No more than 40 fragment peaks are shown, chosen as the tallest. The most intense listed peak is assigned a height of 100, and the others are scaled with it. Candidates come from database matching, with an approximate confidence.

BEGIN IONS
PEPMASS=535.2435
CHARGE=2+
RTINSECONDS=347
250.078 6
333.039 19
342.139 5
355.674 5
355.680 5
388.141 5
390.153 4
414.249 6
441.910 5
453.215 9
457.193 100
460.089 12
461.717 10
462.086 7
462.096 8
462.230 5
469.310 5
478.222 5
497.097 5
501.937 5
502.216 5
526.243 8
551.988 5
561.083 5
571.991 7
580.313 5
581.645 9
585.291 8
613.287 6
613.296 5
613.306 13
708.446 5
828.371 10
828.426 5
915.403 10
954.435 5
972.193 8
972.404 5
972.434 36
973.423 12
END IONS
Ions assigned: 457.193 y4, 972.434 y10, 461.717 b10^2+, 828.371 y8, 915.403 y9, 585.291 y5, 526.243 precursor-H2O^2+, 355.680 b8^2+, 954.435 y10-H2O, 613.296 b7
Rank 1: PGSGGEKPPDE
Conf.: almost certain, 99%
Formula: C44H68N12O19 | Calculated mass: 1068.4724 Da | Error: +0.1 ppm | Matched intensity: 49% | Backbone bonds with an ion: 7 of 10 | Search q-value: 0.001 | Taxon: Mus musculus | Observed mass: 1068.472 Da | Residues whose order the peaks leave open: G4-E6, P9-D10

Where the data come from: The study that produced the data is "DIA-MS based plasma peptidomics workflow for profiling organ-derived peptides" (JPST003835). Sample: Mus musculus. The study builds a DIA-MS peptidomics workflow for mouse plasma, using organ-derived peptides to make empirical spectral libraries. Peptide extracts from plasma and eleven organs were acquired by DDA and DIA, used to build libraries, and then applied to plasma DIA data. The sample: material: muscle; extract: endogenous peptide extract. Data were acquired on peptides that had not been treated with a protease. Which instrument? timsTOF HT.